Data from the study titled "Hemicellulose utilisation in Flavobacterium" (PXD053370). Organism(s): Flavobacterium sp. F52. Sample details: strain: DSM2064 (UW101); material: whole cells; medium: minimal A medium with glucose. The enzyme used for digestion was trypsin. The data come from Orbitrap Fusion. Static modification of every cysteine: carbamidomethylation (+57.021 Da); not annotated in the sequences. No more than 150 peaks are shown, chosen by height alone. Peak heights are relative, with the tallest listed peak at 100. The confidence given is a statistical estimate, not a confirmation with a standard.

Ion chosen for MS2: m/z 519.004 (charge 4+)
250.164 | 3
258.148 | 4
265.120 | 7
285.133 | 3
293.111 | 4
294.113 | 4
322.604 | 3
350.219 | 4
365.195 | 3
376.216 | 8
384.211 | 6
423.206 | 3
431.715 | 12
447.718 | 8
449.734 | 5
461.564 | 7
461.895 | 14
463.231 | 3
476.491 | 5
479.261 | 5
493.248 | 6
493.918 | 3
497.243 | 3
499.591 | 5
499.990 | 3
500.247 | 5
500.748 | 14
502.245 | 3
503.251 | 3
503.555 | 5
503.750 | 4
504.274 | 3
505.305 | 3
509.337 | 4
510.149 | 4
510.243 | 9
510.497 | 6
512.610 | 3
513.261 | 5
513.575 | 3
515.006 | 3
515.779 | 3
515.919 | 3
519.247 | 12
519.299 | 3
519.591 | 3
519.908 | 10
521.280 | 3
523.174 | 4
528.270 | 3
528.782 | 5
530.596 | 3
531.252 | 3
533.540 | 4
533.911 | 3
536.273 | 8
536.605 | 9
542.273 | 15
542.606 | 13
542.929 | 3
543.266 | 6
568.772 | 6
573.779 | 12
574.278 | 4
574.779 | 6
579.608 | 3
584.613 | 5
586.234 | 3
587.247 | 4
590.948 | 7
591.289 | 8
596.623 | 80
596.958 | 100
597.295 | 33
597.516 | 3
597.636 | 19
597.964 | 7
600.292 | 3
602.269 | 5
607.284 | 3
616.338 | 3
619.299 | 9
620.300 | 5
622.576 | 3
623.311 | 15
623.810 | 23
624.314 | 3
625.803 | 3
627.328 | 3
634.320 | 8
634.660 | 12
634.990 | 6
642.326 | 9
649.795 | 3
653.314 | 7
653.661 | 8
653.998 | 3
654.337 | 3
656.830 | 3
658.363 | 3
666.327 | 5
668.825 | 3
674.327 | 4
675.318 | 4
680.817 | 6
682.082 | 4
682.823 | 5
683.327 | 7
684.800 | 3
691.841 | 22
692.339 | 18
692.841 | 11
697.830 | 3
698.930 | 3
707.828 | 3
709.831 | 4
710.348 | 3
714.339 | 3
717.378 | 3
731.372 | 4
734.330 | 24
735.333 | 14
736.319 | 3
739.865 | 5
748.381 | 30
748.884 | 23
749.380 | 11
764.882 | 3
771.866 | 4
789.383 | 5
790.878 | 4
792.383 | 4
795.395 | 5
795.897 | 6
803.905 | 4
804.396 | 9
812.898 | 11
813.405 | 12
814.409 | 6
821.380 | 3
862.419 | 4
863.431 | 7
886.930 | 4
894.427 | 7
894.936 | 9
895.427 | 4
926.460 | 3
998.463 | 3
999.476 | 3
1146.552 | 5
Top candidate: DGLYELHVFHKDQDQTK - high
Modified residues: none; Backbone bonds with an ion: 12 of 16; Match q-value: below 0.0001; Order not fixed by the main ion series: D1-G2, Q13-D14, Q15-K17
Peak assignments: 596.958 y14^3+ M+1 | 596.623 y14^3+ | 597.295 y14^3+ M+2 | 748.381 y12^2+ | 734.330 y6 | 748.884 y12^2+ M+1 | 691.841 y11^2+ | 692.339 y11^2+ M+1 | 542.273 y13^3+ | 623.311 y10^2+ | 735.333 y6 M+1 | 542.606 y13^3+ M+1 | 573.779 y9^2+ | 431.715 y7^2+ | 813.405 y13^2+ M+1 | 634.660 y15^3+ M+1 | 812.898 y13^2+ | 749.380 y12^2+ M+2 | 692.841 y11^2+ M+2 | 894.936 y14^2+ M+1 | 619.299 y5 | 804.396 y13-NH3^2+ | 634.320 y15^3+ | 447.718 y14^4+ | 376.216 y3 | 683.327 y11-NH3^2+ | 894.427 y14^2+ | 461.564 y11^3+ | 634.990 y15^3+ M+2 | 1146.552 y9 | 682.823 y11-H2O^2+ | 479.261 internal ELHV | 500.247 y8^2+ | 739.865 y12-NH3^2+ | 620.300 y5 M+1 | 602.269 y5-NH3 | 862.419 y7 | 803.905 y13-H2O^2+ | 574.278 y9^2+ M+1 | 350.219 internal LHV | 258.148 a3 | 999.476 y8 | 423.206 y7-NH3^2+